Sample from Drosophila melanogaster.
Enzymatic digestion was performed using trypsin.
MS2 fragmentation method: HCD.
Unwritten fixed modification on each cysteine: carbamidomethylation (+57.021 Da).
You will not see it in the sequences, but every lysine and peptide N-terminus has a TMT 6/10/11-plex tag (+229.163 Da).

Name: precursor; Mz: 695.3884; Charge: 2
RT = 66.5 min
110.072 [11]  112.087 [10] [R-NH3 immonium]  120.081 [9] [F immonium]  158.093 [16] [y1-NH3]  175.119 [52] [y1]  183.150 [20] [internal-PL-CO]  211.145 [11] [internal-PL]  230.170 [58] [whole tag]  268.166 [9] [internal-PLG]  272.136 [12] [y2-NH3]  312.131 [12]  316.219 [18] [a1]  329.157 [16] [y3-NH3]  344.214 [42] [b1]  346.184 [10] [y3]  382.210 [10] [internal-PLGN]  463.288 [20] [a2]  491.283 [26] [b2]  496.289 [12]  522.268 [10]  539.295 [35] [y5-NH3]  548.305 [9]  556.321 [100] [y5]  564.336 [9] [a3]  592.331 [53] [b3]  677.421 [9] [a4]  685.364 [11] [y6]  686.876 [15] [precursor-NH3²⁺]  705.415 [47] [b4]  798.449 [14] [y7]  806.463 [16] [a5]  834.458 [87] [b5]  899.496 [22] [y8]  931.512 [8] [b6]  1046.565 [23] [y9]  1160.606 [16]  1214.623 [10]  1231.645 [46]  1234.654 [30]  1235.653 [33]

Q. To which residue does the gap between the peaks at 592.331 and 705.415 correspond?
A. The gap amounts to 113.084; the matching residue is leucine or isoleucine (L/I) at residue mass 113.084.

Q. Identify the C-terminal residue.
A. Arginine (R)

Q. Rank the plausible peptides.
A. NFTLEPLGNR
ID confidence: confident

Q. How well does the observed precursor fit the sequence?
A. From the calculated m/z, 695.3880, an error of +0.5 ppm follows.

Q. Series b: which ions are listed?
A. b1, b2, b3, b4, b5 and b6.

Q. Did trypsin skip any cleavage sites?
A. Missed cleavages: none.

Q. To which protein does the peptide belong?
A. GH14121p (Dmel\CG8043, Q9VHN4), residues 37 to 46.